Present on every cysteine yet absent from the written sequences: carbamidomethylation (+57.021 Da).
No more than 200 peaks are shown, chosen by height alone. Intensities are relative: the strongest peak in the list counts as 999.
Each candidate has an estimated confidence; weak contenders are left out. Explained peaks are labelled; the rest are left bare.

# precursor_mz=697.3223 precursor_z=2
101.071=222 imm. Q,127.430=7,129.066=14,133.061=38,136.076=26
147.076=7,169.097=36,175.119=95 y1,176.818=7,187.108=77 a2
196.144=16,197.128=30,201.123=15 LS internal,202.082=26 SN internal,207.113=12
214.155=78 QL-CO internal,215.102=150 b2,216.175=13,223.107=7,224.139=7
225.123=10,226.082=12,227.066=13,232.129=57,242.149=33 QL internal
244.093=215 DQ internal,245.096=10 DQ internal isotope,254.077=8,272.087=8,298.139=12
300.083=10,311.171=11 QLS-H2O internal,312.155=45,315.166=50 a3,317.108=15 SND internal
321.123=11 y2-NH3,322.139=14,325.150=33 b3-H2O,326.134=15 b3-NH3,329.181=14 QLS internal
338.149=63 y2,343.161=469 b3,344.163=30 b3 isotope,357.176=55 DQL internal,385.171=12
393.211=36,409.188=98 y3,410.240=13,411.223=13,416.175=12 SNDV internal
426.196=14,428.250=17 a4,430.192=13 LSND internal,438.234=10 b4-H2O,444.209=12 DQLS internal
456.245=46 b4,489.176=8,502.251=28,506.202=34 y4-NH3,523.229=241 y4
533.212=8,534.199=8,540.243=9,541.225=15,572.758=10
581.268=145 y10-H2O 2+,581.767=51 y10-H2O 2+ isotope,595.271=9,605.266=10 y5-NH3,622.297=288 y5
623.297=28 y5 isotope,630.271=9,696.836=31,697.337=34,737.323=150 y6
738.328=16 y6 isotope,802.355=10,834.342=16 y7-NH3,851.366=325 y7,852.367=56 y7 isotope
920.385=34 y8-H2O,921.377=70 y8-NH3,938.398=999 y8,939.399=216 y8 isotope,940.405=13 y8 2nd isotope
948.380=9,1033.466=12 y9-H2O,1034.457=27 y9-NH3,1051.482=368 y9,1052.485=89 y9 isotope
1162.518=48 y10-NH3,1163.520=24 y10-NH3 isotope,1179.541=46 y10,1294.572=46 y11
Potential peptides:
#1 VDQLSNDVNAM[Dioxidation]R (strong)
Calculated monoisotopic mass: 1392.6303 Da | Mass error: -0.2 ppm | Intensity explained: 88% | Backbone bonds with an ion: 11 of 11 | Neutral mass: 1392.630 Da | Stretches of unproven order: none

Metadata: Protease for the digest: trypsin. Instrument used: Q Exactive HF.